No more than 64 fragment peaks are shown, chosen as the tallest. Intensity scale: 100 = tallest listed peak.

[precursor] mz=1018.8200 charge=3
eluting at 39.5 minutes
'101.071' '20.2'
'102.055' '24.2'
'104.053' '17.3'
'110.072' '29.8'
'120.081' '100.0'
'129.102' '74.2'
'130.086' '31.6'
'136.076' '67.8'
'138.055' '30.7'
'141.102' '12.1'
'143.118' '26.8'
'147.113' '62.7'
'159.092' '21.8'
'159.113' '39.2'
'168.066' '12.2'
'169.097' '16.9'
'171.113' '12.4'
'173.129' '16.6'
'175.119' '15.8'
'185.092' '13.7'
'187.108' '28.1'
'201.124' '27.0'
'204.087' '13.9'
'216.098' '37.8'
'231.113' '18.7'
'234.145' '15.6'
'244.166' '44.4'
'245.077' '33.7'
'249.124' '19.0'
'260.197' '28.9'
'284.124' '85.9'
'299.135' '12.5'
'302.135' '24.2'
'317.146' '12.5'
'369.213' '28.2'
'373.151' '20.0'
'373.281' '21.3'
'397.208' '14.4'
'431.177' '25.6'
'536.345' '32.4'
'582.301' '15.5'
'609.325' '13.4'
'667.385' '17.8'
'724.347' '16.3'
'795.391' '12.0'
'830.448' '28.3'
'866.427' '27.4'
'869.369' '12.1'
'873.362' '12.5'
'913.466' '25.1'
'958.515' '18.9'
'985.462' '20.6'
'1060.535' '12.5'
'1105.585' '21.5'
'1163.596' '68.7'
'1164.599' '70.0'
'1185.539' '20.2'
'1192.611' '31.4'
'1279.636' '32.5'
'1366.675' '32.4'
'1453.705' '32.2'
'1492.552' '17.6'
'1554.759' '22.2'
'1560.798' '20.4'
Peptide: SVDELNNNVEAVSQTSSSSFQYMYLLK selected as M+1
How sure: very likely, 90%
Modifications: none
Chemical formula: C132H205N33O48S
Intensity explained: 63%
Backbone bonds with an ion: 18 of 26
Protein match: Fibrinogen beta chain (FGB, P02675)
Location: 126-152
Protein's organism: Homo sapiens
Observed mass: 3053.438 Da (M+1 peak)
Residues the ladder does not order: S1-V2, L5-V9, E10-A11, V12-Q14
Marked peaks:
101.07: imm Q
102.06: imm E
104.05: imm M
120.08: imm F
129.10: y1-H2O
130.09: y1-NH3
136.08: imm Y
143.12: AV-CO internal
147.11: y1
159.11: a2
169.10: b2-H2O
171.11: AV internal
187.11: b2
216.10: SQ internal
245.08: DE internal
260.20: y2
284.12: b3-H2O
299.14: SQT-H2O internal
302.14: b3
317.15: SQT internal
373.28: y3
431.18: b4
536.35: y4
667.39: y5
830.45: y6
869.37: b8-NH3
958.52: y7
985.46: b9
1105.59: y8
1185.54: b11
1192.61: y9
1279.64: y10
1366.68: y11
1453.71: y12
1554.76: y13

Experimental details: Sample from Homo sapiens. Sample details: material: blood plasma; clinical group: obesity; extract: undepleted plasma digest. Fragmentation = HCD.